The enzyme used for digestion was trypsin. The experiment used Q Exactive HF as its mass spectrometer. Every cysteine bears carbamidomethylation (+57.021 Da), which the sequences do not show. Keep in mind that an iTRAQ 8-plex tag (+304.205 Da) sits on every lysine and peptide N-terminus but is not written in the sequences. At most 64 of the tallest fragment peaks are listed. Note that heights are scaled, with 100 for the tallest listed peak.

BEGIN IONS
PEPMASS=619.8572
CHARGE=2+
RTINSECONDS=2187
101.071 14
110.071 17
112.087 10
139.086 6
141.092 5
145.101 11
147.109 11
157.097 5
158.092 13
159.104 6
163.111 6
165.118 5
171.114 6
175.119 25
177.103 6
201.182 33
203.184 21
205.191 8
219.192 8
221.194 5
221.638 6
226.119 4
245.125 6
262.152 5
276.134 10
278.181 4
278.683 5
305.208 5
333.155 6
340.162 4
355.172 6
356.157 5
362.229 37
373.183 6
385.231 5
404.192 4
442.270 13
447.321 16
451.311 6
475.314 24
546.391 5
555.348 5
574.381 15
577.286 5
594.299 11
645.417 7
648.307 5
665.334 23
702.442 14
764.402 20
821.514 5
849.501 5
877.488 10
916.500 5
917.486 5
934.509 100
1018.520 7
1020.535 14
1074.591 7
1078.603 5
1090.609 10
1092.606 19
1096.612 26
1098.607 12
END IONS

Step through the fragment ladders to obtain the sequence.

The uncharged mass of the precursor at m/z 619.8572 (2+) is 1237.700 Da.

Start at 19.018 (water plus a proton) and follow the y series from the C-terminus:
y1 175.119: +156.101 = R
y2 262.152: +87.033 = S
y? 594.299: +332.147 = a gap of unknown composition
y? 665.334: +71.035 = A
y? 764.402: +99.068 = V
y? 877.488: +113.086 = L/I
Whole peptide (MH+) minus the last y ion: 361.22 = G with the terminal +304.21

b ions read from the N-terminal end; the starting point is a proton (1.007):
b1 362.229: +361.222 = G with the terminal +304.21
b2 475.314: +113.085 = L/I
b3 574.381: +99.067 = V
b4 645.417: +71.036 = A
b5 702.442: +57.025 = G
b6 849.501: +147.059 = F
MH+ minus water minus the last b ion: 371.20 = a gap of unknown composition

The complement of y 262.152 lies 128.06 from b 849.501: Q

Calculated mass 1237.709 Da; matched peptide GLVAGFQSR. These steps cannot tell L from I.

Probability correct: 99%
Fragment annotation: y1+ = 175.119 | y2+ = 262.152 | y5+ = 594.299 | y6+ = 665.334 | y7+ = 764.402 | y8+ = 877.488 | b1+ = 362.229 | b2+ = 475.314 | b3+ = 574.381 | b4+ = 645.417 | b5+ = 702.442 | b6+ = 849.501 | y1-NH3+ = 158.092 | y2-NH3+ = 245.125 | y3-NH3+ = 373.183 | y6-NH3+ = 648.307 | a2+ = 447.321 | a3+ = 546.391 | a6+ = 821.514 | int(AGF) = 276.134 | int(GFQ) = 333.155 | int(AGFQ) = 404.192 | imm. Q = 101.071 | imm. R-NH3 = 112.087